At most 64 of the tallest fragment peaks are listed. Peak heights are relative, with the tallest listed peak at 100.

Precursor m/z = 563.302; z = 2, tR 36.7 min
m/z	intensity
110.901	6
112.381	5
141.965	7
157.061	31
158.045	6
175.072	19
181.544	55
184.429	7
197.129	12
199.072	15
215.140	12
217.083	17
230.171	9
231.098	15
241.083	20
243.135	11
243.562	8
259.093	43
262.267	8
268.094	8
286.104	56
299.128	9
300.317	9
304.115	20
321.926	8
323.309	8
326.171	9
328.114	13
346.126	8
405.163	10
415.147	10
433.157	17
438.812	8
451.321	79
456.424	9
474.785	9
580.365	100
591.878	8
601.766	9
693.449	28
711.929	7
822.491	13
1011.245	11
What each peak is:
  451.321 y1 +K[TMTpro]
  580.365 y2 +E
  693.449 y3 +I
  822.491 y4 +E
  175.072 b2 +SS
  304.115 b3 +E
  433.157 b4 +E
  157.061 b2-H2O
  286.104 b3-H2O
  415.147 b4-H2O
  405.163 a4
  199.072 int. SE-H2O
  215.140 int. EI-CO
  217.083 int. SE
  231.098 int. EE-CO
  241.083 int. EE-H2O
  243.135 int. EI
  259.093 int. EE
  328.114 int. SEE-H2O
  346.126 int. SEE
ID: SSEEIEK[TMTpro]
Certainty: likely
Other candidates: SSEELEK[TMTpro], unlikely
Mass alone cannot separate the I and L versions.

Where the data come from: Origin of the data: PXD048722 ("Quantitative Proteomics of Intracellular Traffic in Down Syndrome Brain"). The specimen is from Mus musculus. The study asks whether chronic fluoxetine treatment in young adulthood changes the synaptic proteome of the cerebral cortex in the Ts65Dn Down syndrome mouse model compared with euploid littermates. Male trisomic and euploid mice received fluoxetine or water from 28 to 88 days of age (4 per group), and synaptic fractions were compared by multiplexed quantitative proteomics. Sample conditions: strain: Ts65Dn x B6C3F1 offspring; material: cerebral cortex synaptic fraction; extract: Triton-insoluble synaptic fraction. Digestion: trypsin. The mass spectrometer was Orbitrap Fusion.